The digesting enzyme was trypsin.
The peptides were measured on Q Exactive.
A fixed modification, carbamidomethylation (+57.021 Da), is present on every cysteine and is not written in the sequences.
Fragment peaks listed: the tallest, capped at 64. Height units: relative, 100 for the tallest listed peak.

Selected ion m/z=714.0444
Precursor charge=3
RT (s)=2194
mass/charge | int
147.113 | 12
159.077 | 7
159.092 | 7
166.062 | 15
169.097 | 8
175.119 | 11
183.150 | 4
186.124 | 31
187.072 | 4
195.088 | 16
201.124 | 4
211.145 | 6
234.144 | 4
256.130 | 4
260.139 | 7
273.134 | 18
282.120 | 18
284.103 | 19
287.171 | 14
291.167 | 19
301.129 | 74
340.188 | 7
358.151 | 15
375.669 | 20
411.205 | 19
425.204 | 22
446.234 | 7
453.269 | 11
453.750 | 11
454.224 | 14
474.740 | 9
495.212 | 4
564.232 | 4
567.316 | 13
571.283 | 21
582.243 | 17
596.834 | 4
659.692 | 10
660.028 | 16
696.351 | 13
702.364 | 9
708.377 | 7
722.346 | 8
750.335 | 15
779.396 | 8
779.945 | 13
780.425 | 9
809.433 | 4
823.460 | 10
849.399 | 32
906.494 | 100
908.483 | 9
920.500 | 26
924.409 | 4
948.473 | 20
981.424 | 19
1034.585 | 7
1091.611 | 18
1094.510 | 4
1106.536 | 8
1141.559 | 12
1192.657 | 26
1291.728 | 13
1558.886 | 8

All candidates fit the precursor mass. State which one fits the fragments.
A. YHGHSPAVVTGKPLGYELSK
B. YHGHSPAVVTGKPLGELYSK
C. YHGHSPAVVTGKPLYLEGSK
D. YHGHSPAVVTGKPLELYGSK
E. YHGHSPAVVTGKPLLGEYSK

D.

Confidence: confident, 99%
Peaks accounted for:
y1 147.113
internal TG 159.077
internal PA 169.097
internal PL-CO 183.150
internal GK 186.124
internal HG 195.088
internal VT 201.124
internal PL 211.145
y2 234.144
internal SPA 256.130
a2 273.134
internal GHS 282.120
internal TGK 287.171
y3 291.167
b2 301.129
internal PLE 340.188
b3 358.151
b7++ 375.669
b8++ 425.204
internal PLEL 453.269
y8++ 453.750
y4 454.224
b9++ 474.740
b4 495.212
b5-H2O 564.232
y5 567.316
b5 582.243
y11++ 596.834
y19+++ 659.692
y19+++ isotope 660.028
y6 696.351
b7 750.335
y15++ 779.945
y7 809.433
y16++ 823.460
b8 849.399
y8 906.494
y18++ 920.500
b9 948.473
y9 1034.585
y10 1091.611
b11 1106.536
y11 1192.657
y12 1291.728
y15 1558.886